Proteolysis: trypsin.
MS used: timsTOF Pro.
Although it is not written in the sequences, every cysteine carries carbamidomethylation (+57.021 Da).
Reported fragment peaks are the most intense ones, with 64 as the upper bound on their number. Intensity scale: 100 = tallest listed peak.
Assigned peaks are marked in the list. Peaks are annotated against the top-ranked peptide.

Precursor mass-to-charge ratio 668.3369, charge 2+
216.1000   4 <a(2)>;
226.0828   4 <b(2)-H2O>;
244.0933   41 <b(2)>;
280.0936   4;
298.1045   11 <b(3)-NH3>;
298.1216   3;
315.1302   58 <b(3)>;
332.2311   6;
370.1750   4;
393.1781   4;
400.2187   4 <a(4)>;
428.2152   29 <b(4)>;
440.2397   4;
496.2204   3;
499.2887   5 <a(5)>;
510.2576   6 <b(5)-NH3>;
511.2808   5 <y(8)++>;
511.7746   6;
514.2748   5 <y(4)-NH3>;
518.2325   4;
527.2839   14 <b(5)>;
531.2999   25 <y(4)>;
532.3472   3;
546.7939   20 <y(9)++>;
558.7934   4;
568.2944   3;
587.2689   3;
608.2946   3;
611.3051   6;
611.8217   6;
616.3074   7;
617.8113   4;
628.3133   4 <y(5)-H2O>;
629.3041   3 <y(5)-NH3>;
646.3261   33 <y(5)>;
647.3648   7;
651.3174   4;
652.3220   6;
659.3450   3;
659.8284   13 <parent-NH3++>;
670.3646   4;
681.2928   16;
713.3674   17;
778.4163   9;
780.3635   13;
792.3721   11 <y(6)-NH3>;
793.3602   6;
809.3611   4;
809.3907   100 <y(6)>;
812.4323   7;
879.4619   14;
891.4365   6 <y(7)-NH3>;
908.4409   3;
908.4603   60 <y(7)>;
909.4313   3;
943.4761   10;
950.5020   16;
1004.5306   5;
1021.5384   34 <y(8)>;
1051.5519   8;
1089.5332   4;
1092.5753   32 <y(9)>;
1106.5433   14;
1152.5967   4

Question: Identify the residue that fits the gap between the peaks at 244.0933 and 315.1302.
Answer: The residue matching the gap of 71.0369 is alanine (A), residue mass 71.0371.

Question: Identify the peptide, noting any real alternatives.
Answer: NEALVYDNNRK, firm

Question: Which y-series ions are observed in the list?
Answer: y4, y5, y6, y7, y8 and y9.

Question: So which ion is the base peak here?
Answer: m/z: 809.3907 | Ion: y(6) | Description: the last 6 residues (YDNNRK), charge 1+

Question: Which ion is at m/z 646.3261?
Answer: m/z 646.3261 represents y(5), namely the last 5 residues (DNNRK), charge 1+.